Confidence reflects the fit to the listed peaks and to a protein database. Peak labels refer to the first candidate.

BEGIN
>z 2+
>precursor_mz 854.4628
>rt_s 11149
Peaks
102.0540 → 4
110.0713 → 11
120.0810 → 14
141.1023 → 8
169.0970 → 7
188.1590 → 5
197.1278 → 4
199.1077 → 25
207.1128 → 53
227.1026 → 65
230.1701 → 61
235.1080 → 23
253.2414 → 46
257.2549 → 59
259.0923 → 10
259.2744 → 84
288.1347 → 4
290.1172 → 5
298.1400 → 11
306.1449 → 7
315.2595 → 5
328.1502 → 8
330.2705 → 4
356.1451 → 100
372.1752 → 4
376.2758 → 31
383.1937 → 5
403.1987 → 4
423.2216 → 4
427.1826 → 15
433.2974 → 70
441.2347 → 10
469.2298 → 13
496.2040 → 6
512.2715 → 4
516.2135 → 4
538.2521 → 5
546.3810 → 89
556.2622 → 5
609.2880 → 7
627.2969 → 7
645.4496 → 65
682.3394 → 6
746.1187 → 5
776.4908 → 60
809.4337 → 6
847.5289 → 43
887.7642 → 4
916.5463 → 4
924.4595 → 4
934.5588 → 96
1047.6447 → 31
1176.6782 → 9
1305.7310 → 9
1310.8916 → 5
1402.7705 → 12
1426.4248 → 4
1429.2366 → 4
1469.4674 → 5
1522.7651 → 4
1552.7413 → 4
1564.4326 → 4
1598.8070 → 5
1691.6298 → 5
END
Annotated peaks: y1 376.2758, y2 433.2974, y3 546.3810, y4 645.4496, y5 776.4908, y6 847.5289, y7 934.5588, y8 1047.6447, y9 1176.6782, y10 1305.7310, y11 1402.7705, b2 235.1080, b3 306.1449, b4 403.1987, y7-H2O 916.5463, b3-H2O 288.1347, a2 207.1128, int AP-CO 141.1023, int AP 169.0970, int PE-CO 199.1077, int PE 227.1026, int EE 259.0923, int SAM 290.1172, int APE 298.1400, int PEE 356.1451, int EEI 372.1752, int APEE 427.1826, int PEEI 469.2298, int PEEIS 556.2622, int PEEISA 627.2969, immonium E 102.0540, immonium F 120.0810, intact tag 230.1701
Rank 1: SFAPEEISAMVLGK(tmt) [99%]
Intensity explained: 74%; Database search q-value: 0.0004; Order not shown by the fragments: S1-F2

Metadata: Sample source (organism): Mytilus galloprovincialis. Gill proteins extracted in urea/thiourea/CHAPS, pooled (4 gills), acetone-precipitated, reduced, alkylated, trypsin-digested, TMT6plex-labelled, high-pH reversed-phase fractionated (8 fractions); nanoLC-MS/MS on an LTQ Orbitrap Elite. Recorded for this sample: run type: fraction series; material: gills; mixed conditions: control, solvent control (acetone) and TDCPP 10 µg/L at 7 and 28 days; extract: high pH reversed-phase peptide fraction; fraction: fraction 5. The proteins had been digested by trypsin. The peptides were measured on LTQ Orbitrap Elite.